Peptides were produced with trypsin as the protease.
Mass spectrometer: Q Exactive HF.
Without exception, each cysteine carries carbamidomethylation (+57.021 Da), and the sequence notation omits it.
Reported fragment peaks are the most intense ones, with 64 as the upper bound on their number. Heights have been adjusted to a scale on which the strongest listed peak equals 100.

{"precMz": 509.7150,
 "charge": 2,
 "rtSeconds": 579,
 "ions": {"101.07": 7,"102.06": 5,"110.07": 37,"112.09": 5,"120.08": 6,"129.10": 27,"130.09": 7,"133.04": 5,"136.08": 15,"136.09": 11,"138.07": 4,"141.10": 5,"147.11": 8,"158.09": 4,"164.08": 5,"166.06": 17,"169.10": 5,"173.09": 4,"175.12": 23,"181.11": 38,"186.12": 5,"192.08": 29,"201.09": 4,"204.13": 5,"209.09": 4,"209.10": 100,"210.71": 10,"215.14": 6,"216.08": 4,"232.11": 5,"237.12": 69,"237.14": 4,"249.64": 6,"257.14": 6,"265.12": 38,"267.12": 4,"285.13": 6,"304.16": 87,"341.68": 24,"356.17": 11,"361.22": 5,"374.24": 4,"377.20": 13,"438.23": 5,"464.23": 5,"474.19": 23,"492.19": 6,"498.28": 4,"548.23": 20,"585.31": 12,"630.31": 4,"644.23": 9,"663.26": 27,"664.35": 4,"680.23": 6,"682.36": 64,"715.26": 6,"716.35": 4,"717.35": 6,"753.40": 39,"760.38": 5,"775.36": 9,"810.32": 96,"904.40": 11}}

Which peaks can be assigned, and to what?
y1 +R at 175.12; y2 +E at 304.16; y4 +ED at 548.23; y5 +D at 663.26; y6 +F at 810.32; y7²⁺ +H at 474.19; b2 +AH at 209.10; b3 +F at 356.17; b6 +DED at 715.26; y1-NH3 at 158.09; a2 at 181.11; int. HF-CO at 257.14; int. HF at 285.13; imm E at 102.06; imm H at 110.07; imm R-NH3 at 112.09; imm F at 120.08

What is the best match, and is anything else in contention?
1. AHFDEDER 99%